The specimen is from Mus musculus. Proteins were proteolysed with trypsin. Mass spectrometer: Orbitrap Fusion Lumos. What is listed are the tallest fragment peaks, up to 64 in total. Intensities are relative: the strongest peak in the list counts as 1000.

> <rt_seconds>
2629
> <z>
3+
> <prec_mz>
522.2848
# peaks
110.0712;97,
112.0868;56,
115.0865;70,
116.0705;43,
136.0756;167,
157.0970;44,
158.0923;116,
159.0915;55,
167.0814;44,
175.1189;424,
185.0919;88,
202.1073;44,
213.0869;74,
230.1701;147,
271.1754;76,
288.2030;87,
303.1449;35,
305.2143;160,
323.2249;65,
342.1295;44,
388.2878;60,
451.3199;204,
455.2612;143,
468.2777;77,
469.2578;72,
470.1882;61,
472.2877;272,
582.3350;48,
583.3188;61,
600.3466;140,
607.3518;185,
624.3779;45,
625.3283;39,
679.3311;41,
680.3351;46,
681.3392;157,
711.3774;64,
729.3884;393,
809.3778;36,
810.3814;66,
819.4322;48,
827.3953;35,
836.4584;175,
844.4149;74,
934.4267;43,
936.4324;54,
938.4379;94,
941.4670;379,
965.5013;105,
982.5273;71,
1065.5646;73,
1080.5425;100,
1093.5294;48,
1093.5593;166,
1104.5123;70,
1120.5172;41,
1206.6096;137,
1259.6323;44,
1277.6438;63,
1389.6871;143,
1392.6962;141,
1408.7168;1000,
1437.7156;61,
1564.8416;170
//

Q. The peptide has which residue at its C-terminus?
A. Arginine, symbol R.

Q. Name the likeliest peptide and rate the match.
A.
* [+304.2071]-YRPDEQPSLR (prob. 0.99)

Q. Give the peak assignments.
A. 175.1189 (y1+); 729.3884 (y6+); 941.4670 (y8+); 472.2877 (y4+); 607.3518 (b2-NH3+); 836.4584 (b4+); 1564.8416 (p+); 136.0756 (imm Y); 1093.5593 (b6+); 305.2143 (tag ion); 455.2612 (y4-NH3+); 600.3466 (y5+); 158.0923 (y1-NH3+); 965.5013 (b5+); 1080.5425 (y9-NH3+); 185.0919 (internal PS); 288.2030 (y2+); 468.2777 (b1+); 271.1754 (y2-NH3+); 213.0869 (internal PD); 844.4149 (y7+); 1065.5646 (a6+); 711.3774 (y6-H2O+); 1277.6438 (b8+); 470.1882 (internal PDEQ); 583.3188 (y5-NH3+); 112.0868 (imm R-NH3); 582.3350 (y5-H2O+); 819.4322 (b4-NH3+); 624.3779 (b2+); 1259.6323 (b8-H2O+); 157.0970 (internal PS-CO); 342.1295 (internal PDE); 167.0814 (internal PS-H2O); 827.3953 (y7-NH3+)

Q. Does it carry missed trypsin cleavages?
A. None were missed.

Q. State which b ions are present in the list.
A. b1, b2, b4, b5, b6 and b8.

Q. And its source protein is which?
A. Multifunctional procollagen lysine hydroxylase and glycosyltransferase LH3 (Plod3, Q9R0E1), residues 659 to 668.

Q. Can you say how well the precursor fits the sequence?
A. Theoretical m/z 522.2849; mass error -0.3 ppm.